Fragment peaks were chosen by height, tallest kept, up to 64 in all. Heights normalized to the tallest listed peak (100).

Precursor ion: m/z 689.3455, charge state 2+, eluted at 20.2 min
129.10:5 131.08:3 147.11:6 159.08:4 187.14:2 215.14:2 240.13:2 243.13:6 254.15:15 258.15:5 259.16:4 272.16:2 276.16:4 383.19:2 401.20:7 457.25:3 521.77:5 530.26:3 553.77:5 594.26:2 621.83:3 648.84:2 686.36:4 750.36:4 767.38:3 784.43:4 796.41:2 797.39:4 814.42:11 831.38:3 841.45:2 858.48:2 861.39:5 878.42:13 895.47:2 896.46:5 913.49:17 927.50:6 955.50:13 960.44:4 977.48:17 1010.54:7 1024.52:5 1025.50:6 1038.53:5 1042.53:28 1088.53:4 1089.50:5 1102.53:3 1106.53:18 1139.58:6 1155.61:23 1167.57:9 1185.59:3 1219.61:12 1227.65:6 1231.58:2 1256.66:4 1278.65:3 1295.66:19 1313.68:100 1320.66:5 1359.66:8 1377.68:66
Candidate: GTIEVQRGNM[+15.9949]EK, firm
Modified residues: oxidation on M10; Formula: C55H96N18O21S; Monoisotopic mass: 1376.6718 Da; Precursor mass error: +3.4 ppm; Matched intensity: 62%; Backbone bonds with an ion: 11 of 11; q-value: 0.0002; Protein match: Mitochondrial import receptor subunit TOM70 (TOMM70, O94826); Position in protein: 552-563; Stretches of unproven order: none
Fragment matches:
- y1-H2O, 129.10
- a2, 131.08
- y1, 147.11
- b2, 159.08
- b3-H2O, 254.15
- y2-H2O, 258.15
- b3, 272.16
- y2, 276.16
- b4-H2O, 383.19
- b4, 401.20
- y9-CH4SO²⁺, 521.77
- y5-CH4SO, 530.26
- y9²⁺, 553.77
- y5, 594.26
- y6, 750.36
- b7, 784.43
- y7-CH4SO, 814.42
- b8, 841.45
- y7-NH3, 861.39
- y7, 878.42
- y8-CH4SO, 913.49
- a9, 927.50
- b9, 955.50
- y8, 977.48
- b10-CH4SO, 1038.53
- y9-CH4SO, 1042.53
- y9-H2O, 1088.53
- y9-NH3, 1089.50
- b10, 1102.53
- y9, 1106.53
- y10-CH4SO, 1155.61
- b11-CH4SO, 1167.57
- y10, 1219.61
- b11, 1231.58
- y11-CH4SO, 1256.66
- y11, 1320.66
- p, 1377.68

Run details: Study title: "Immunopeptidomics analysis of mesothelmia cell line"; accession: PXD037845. The sample originates from Homo sapiens. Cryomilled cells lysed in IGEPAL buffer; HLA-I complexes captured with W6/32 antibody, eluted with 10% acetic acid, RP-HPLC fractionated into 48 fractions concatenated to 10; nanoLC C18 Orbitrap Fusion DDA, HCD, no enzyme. The spectra come from peptides that were not subjected to protease digestion. Mass spectrometer used: Orbitrap Fusion.